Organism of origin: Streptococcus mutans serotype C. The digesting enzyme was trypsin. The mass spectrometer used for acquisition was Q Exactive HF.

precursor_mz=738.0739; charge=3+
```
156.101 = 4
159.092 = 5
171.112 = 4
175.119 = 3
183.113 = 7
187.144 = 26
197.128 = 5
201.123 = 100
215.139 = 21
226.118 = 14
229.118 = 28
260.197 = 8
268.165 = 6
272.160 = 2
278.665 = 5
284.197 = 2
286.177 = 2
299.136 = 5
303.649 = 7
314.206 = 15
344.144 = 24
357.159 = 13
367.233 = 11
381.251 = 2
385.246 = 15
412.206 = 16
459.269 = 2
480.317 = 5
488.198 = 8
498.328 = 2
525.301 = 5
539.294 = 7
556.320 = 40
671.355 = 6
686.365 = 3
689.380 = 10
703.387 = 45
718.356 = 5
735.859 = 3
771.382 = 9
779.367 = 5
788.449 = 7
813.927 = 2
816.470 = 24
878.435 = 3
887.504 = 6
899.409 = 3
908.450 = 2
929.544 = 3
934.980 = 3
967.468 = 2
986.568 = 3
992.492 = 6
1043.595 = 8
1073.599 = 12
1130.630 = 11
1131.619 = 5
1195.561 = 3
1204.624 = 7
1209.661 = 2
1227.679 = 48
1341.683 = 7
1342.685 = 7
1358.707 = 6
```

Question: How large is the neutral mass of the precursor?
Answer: Subtract 1.00728 from the m/z and multiply the result by 3: 2211.200 Da.

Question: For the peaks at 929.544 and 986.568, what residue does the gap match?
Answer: For a gap of 57.024, the match is glycine (G), with residue mass 57.021.

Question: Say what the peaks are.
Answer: {"y1": 175.119, "y4": 459.269, "y5": 556.320, "y5^2": 278.665, "y6": 703.387, "y7": 816.470, "y8": 929.544, "y9": 986.568, "y10": 1043.595, "y11": 1130.630, "y12": 1227.679, "y13": 1358.707, "b2": 215.139, "b3": 314.206, "b4": 385.246, "b5": 498.328, "y5-17": 539.294, "y6-17": 686.365, "y12-18": 1209.661, "y13-17": 1341.683, "y13-17^2": 671.355, "b2-18": 197.128, "b4-18": 367.233, "b5-18": 480.317, "a2": 187.144, "internal-VA": 171.112, "internal-PGA": 226.118, "internal-LPG": 268.165, "internal-IVA": 284.197, "internal-PSGG": 299.136, "internal-PGAM": 357.159, "internal-VALP": 381.251, "internal-PGAMM": 488.198, "internal-PSGGLI": 525.301, "y13-17 13C": 1342.685}

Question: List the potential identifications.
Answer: TIVALPGAMMPSGGLIFPGNLR
Probability correct: 0.99
Probably mixed in: DLDIENGIHMWVVSDNLLK/3 at m/z 737.71, with b2 229.118, y2 260.197, b3 344.144, y6 689.380, y7 788.449, y9 1073.599